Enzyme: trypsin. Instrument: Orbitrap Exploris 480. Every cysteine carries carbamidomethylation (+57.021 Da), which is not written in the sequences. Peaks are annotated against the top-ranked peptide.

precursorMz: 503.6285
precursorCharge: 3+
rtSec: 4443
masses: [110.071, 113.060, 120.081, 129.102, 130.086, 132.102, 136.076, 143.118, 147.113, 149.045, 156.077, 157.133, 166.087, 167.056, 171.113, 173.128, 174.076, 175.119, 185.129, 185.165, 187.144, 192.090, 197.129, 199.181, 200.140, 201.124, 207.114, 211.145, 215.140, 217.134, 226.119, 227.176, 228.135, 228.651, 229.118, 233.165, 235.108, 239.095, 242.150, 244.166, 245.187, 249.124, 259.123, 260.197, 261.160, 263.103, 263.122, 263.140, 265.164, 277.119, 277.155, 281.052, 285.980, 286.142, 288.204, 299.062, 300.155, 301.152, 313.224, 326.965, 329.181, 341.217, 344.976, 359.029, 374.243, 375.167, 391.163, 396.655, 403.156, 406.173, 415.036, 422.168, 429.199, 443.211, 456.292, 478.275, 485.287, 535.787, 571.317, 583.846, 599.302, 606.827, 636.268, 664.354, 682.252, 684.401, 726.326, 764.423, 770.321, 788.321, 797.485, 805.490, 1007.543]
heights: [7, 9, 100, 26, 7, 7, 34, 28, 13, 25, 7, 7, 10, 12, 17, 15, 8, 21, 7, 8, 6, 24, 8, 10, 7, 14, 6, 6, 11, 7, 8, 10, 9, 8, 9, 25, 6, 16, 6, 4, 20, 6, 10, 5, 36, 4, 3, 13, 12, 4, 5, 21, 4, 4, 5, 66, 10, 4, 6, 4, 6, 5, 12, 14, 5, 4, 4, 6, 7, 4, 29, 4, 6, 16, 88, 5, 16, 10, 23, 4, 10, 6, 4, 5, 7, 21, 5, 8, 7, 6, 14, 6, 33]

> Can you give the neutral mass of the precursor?
The value is 1507.864 Da, the product of (m/z − 1.00728) and 3.

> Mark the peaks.
175.119 is y1; 288.204 is y2; 456.292 is y4; 228.651 is y4^2; 571.317 is y5; 684.401 is y6; 797.485 is y7; 171.113 is b2; 228.135 is b3; 341.217 is b4; 599.302 is b6; 277.155 is y5-H2O^2; 143.118 is a2; 200.140 is a3; 313.224 is a4; 300.155 is internal GIE; 429.199 is internal GIEE

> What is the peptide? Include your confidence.
AVGIEEILLDPALR - almost certain, 99%

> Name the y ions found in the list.
y1, y2, y4, y5, y6 and y7.

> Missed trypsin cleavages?
None.